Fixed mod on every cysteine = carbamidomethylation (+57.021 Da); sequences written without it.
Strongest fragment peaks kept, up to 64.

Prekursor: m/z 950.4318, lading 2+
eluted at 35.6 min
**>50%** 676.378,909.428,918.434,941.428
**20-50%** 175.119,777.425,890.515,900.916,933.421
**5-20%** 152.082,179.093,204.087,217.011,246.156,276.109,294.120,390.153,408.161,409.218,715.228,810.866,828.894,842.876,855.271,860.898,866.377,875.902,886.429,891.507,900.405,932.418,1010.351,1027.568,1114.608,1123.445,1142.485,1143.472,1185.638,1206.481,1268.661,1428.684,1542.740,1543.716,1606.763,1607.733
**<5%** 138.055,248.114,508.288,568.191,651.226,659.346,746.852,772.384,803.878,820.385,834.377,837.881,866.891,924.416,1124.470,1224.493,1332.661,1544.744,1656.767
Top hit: [Acetyl]-HNNCM[Oxidation]ASHLTPAVYAR
Assignment confidence: probable, 90%
Could also be: none in contention
Elemental formula: C79H122N26O25S2
Calculated mass: 1898.8516 Da
Precursor mass error: -1.3 ppm
Explained intensity: 64%
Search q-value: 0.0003
Protein's organism: Mus musculus
Marked peaks: 152.082 -> a1, 175.119 -> y1, 246.156 -> y2, 276.109 -> b2-H2O, 294.120 -> b2, 390.153 -> b3-H2O, 408.161 -> b3, 409.218 -> y3, 508.288 -> y4, 568.191 -> b4, 651.226 -> b5-CH4SO, 659.346 -> y6-NH3, 676.378 -> y6, 715.228 -> b5, 746.852 -> y13²⁺, 777.425 -> y7, 803.878 -> y14²⁺, 828.894 -> y15-CH4SO²⁺, 860.898 -> y15²⁺, 890.515 -> y8, 918.434 -> precursor-CH4SO²⁺, 941.428 -> precursor-H2O²⁺, 1010.351 -> b8, 1027.568 -> y9, 1114.608 -> y10, 1123.445 -> b9, 1185.638 -> y11, 1206.481 -> b10-H2O, 1224.493 -> b10, 1332.661 -> y12, 1542.740 -> y14-CH4SO, 1606.763 -> y14

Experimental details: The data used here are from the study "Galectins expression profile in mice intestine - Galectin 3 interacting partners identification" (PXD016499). The specimen is from Mus musculus. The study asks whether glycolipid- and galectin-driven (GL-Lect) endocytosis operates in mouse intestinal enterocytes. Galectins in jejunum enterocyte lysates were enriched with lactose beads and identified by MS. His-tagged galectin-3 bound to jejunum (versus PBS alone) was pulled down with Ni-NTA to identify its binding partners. Recorded for this sample: strain: C57BL/6; material: jejunum enterocytes. Enzyme: trypsin. Fragmentation mode: HCD.